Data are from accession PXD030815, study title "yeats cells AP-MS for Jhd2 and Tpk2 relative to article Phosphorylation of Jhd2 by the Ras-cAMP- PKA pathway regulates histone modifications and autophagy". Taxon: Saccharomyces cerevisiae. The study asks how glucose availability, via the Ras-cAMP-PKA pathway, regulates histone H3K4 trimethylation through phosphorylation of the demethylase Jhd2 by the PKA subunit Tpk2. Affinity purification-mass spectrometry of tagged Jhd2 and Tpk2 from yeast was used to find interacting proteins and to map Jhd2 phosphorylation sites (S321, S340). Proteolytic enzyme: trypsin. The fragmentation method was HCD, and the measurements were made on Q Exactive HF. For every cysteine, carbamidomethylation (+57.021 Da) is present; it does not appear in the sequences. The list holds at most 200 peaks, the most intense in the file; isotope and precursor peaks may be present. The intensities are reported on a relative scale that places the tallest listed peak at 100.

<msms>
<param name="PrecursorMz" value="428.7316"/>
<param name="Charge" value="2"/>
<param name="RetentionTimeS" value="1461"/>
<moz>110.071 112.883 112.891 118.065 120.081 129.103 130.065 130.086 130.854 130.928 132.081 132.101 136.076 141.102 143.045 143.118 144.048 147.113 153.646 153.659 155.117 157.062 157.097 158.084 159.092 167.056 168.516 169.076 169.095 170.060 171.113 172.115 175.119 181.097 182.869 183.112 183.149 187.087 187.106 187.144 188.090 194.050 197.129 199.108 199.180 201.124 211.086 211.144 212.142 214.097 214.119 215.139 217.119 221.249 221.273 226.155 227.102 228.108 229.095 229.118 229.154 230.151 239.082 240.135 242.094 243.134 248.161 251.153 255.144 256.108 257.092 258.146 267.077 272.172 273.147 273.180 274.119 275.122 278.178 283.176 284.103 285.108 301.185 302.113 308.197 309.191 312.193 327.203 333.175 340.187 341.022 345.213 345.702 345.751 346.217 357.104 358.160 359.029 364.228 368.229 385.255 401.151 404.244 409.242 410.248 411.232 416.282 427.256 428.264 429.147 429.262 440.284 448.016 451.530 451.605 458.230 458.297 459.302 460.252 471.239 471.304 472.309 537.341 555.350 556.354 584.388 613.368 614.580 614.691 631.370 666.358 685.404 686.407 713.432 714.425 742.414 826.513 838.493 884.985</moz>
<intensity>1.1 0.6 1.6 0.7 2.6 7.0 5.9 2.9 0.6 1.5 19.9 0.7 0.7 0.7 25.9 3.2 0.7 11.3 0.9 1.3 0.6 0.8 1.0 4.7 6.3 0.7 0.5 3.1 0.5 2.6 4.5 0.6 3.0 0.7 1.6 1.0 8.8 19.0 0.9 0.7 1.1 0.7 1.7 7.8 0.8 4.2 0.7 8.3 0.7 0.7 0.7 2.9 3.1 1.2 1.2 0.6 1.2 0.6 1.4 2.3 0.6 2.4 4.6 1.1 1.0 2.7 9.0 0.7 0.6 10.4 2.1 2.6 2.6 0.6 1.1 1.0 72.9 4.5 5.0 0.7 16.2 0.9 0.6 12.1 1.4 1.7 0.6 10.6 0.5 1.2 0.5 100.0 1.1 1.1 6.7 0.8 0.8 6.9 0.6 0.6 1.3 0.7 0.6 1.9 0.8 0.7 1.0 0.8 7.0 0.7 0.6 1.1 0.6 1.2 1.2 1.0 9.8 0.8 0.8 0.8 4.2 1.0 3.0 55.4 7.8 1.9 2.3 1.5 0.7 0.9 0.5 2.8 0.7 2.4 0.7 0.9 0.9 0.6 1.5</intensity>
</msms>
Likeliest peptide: DWPLPTK, probability 0.99
Modifications: none
Chemical formula: C41H61N9O11
Monoisotopic mass: 855.4491 Da
Precursor mass error: -0.5 ppm
Intensity explained: 63%
Bond coverage: 5 of 6
Precursor neutral mass: 855.449 Da
Fragment annotation: 147.11 is y(1), 248.16 is y(2), 345.21 is y(3), 458.30 is y(4), 555.35 is y(5), 278.18 is y(5)^2, 302.11 is b(2), 129.10 is y(1)-H2O, 130.09 is y(1)-NH3, 230.15 is y(2)-H2O, 327.20 is y(3)-H2O, 440.28 is y(4)-H2O, 537.34 is y(5)-H2O, 284.10 is b(2)-H2O, 274.12 is a(2), 171.11 is int(PT-CO), 181.10 is int(PT-H2O), 183.15 is int(PL-CO), 199.11 is int(PT), 211.14 is int(PL), 308.20 is int(PLP), 312.19 is int(LPT), 409.24 is int(PLPT), 159.09 is imm(W), 172.12 is int(PT-CO) iso1, 275.12 is a(2) iso1, 285.11 is b(2)-H2O iso1, 346.22 is y(3) iso1, 410.25 is int(PLPT) iso1, 459.30 is y(4) iso1, 556.35 is y(5) iso1